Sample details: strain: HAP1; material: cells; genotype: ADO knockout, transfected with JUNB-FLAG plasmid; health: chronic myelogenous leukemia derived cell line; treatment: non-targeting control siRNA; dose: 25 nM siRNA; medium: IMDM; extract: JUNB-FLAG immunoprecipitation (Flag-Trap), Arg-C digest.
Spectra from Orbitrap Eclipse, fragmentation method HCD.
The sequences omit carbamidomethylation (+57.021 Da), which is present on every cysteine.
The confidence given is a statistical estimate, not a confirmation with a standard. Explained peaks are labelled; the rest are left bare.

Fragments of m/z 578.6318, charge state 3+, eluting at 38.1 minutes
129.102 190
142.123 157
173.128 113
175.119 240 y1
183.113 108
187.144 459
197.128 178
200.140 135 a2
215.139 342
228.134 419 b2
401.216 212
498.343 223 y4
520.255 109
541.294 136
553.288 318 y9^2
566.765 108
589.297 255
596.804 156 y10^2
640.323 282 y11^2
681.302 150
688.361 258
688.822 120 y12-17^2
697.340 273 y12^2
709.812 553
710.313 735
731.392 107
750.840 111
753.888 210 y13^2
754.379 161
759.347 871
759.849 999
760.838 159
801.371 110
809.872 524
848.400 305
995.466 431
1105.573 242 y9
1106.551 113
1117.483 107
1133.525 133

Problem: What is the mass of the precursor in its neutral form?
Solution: Multiplying (m/z − 1.00728) by 3 gives a neutral mass of 1732.874 Da.

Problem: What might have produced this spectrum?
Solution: LNINSSPDEHEPLLR, 0.99
Probable second peptide in the scan: ITVGNDHFCVSTPER (3+, m/z 577.94): b2 215.139, y3 401.216, y5 589.297, y6 688.361, y7 848.400, y8 995.466